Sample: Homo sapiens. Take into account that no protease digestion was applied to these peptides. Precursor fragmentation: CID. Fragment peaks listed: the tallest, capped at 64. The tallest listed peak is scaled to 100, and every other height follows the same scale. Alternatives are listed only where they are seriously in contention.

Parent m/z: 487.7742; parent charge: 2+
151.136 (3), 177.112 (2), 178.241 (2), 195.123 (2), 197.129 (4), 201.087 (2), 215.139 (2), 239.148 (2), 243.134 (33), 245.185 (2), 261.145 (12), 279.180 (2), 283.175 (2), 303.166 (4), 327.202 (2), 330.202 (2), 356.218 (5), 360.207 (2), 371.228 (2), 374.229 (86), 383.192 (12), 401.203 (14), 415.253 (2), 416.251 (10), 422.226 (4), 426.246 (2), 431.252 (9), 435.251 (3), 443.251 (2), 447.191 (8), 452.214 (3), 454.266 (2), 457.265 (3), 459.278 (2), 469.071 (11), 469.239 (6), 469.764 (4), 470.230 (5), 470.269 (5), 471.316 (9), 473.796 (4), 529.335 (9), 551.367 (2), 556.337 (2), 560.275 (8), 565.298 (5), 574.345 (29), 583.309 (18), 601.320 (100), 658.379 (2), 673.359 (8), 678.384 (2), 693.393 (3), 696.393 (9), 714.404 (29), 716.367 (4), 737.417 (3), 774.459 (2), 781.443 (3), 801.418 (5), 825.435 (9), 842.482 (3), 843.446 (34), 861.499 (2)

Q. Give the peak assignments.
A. 261.15 = y2 +EL; 374.23 = y3 +L; 574.35 = y5 +SL; 774.46 = y7 +SI; 201.09 = b2 +AE; 401.20 = b4 +SI; 601.32 = b6 +SL; 714.40 = b7 +L; 843.45 = b8 +E; 243.13 = y2-H2O; 356.22 = y3-H2O; 556.34 = y5-H2O; 383.19 = b4-H2O; 470.23 = b5-H2O; 583.31 = b6-H2O; 696.39 = b7-H2O; 825.44 = b8-H2O; 443.25 = int(SLLE)

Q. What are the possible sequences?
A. AESISLLEL (confidence 0.99)

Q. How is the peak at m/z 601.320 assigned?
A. At m/z 601.320: b6, corresponding to the first 6 residues (AESISL), charge 1+.

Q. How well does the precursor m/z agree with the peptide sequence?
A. Error +0.7 ppm vs. calculated m/z 487.7739.

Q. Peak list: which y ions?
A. y2, y3, y5 and y7.

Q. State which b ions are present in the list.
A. b2, b4, b6, b7 and b8.